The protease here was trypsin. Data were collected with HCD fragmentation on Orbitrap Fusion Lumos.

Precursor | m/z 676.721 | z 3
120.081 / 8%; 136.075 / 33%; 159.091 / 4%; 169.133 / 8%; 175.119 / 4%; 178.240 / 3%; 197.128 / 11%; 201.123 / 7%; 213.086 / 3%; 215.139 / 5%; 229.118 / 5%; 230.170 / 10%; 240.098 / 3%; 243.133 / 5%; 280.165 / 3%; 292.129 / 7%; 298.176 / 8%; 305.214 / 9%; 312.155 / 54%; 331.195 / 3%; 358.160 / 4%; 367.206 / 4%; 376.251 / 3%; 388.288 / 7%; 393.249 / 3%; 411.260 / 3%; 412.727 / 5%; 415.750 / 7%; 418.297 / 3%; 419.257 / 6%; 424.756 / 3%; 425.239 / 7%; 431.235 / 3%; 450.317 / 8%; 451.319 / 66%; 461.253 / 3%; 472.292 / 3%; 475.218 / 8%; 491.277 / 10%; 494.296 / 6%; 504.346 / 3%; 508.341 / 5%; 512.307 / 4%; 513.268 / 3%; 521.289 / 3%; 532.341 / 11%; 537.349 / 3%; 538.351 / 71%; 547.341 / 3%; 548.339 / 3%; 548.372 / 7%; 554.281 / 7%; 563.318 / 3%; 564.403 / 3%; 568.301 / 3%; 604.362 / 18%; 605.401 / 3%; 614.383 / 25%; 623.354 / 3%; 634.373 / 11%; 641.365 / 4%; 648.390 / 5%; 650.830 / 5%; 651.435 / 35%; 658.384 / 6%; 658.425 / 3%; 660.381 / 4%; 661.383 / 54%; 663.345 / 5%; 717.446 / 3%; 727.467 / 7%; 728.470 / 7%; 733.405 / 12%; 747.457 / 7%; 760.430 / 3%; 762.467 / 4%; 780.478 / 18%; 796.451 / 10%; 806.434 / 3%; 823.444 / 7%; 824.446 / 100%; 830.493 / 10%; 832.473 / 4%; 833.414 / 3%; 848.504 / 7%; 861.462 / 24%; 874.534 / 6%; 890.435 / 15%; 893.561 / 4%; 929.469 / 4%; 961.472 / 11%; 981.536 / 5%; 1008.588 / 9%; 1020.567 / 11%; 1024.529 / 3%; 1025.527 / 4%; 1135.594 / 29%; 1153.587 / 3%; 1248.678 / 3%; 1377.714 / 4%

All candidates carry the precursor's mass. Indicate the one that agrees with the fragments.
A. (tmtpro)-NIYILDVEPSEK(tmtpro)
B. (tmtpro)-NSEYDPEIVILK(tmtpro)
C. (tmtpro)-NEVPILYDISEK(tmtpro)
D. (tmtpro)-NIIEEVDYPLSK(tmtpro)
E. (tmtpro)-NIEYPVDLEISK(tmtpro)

E, (tmtpro)-NIEYPVDLEISK(tmtpro). Matched b and y ions stand at 3 for A, 3 for B, 4 for C, 7 for D and 14 for E.

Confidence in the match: 99%
Annotated peaks: 136.075 (Y immonium), 169.133 (int PV-CO), 197.128 (int PV), 201.123 (int IS), 215.139 (int IE-CO), 229.118 (int DL), 243.133 (int IE), 305.214 (cleaved tag), 312.155 (int PVD), 358.160 (int DLE), 419.257 (b1), 425.239 (int PVDL), 451.319 (y1), 475.218 (int YPVD), 504.346 (a2), 532.341 (b2), 538.351 (y2), 554.281 (int PVDLE), 651.435 (y3), 661.383 (b3), 762.467 (y4-H2O), 780.478 (y4), 796.451 (y11-H2O++), 806.434 (b4-H2O), 824.446 (b4), 893.561 (y5), 1008.588 (y6), 1020.567 (b6), 1135.594 (b7), 1248.678 (b8), 1377.714 (b9)